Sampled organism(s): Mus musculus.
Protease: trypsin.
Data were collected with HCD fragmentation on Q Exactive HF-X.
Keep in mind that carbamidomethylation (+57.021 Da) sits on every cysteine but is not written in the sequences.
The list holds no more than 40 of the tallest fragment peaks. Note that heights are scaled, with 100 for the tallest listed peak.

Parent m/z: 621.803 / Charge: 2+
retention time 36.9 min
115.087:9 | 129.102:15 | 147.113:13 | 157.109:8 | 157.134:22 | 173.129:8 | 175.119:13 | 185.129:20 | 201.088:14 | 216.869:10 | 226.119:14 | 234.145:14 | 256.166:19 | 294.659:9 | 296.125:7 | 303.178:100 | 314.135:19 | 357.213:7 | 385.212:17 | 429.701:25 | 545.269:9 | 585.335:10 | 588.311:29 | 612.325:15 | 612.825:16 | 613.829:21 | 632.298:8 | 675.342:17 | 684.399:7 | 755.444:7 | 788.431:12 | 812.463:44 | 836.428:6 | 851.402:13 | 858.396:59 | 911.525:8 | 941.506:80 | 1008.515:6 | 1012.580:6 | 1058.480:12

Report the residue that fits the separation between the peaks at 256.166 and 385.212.
The two peaks differ by 129.046; this matches glutamate (E), residue mass 129.043.

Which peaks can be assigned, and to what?
858.40 (y8), 429.70 (y8++), 157.13 (a2), 185.13 (b2), 314.14 (PES internal), 256.17 (b3), 385.21 (b4), 175.12 (y1), 1058.48 (y10), 545.27 (y5), 632.30 (y6), 157.11 (y1-H2O), 296.13 (PES-H2O internal), 357.21 (a4)

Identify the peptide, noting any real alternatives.
* AIAEPESPGESR (almost certain, 99%)

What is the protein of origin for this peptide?
Tight junction protein ZO-3 (Tjp3, Q9QXY1), residues 337 to 348.

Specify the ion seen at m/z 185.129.
For m/z 185.129, the assignment is b2: the first 2 residues (AI), charge 1+.

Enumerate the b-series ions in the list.
b2, b3 and b4.

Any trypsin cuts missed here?
Zero missed sites.